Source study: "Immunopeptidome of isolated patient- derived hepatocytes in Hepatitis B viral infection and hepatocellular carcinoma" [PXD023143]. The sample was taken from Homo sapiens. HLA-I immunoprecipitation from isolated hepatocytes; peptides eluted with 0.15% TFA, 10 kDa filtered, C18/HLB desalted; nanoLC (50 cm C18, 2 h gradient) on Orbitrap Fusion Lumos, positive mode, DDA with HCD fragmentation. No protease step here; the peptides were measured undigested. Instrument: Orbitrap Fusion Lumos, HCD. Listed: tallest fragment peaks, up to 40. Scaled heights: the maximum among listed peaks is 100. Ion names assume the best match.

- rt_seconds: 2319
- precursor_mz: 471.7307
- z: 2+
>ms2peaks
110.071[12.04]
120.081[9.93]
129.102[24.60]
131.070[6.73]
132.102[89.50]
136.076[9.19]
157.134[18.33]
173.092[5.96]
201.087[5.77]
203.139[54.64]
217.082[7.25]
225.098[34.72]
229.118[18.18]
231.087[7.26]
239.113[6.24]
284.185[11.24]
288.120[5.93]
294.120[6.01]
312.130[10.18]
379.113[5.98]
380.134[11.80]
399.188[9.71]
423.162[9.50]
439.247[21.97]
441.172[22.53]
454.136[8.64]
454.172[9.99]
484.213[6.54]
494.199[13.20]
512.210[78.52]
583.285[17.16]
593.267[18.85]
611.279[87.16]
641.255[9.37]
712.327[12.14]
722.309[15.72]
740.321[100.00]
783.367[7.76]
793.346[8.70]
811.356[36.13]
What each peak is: 132.10 = y1; 203.14 = y2; 225.10 = b2; 312.13 = b3; 441.17 = b4; 512.21 = b5; 611.28 = b6; 740.32 = b7; 811.36 = b8; 294.12 = b3-H2O; 423.16 = b4-H2O; 494.20 = b5-H2O; 593.27 = b6-H2O; 722.31 = b7-H2O; 793.35 = b8-H2O; 484.21 = a5; 583.29 = a6; 712.33 = a7; 783.37 = a8; 173.09 = internal EA-CO; 201.09 = internal EA; 217.08 = internal SE; 229.12 = internal VE; 288.12 = internal SEA; 110.07 = immonium H
Candidate sequences:
#1 SHSEAVEAI (confidence 0.99)
Formula: C39H63N11O16; Precursor mass error: +1.5 ppm; Matched intensity: 80%; Backbone bonds with an ion: 7 of 8; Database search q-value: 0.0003; Measured neutral mass: 941.447 Da; Residues the ladder does not order: S1-H2